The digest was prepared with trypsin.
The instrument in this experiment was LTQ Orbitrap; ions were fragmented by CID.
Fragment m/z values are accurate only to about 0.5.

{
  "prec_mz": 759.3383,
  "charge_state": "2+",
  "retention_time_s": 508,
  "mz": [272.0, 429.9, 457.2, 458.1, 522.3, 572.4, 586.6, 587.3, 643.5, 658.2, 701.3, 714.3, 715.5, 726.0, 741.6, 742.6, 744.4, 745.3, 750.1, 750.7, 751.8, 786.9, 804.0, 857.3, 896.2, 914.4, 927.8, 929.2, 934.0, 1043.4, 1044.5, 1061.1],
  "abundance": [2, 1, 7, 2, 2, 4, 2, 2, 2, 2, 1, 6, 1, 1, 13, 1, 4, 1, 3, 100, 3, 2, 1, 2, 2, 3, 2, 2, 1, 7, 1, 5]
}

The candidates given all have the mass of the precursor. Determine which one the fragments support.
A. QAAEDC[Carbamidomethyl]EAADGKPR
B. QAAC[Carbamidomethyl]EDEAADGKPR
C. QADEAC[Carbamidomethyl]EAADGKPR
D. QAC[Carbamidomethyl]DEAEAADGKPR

The peptide is QAC[Carbamidomethyl]DEAEAADGKPR (D). The counts of b and y ions that match are 7 for A, 7 for B, 7 for C and 10 for D.

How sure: very strong
Peak assignments:
m/z 750.7: parent-H2O(2+)
m/z 714.3: y7
m/z 1061.1: b10
m/z 572.4: y5
m/z 914.4: y9
m/z 272.0: y2
m/z 658.2: b6-NH3
m/z 929.2: b9-NH3
m/z 715.5: y7 iso1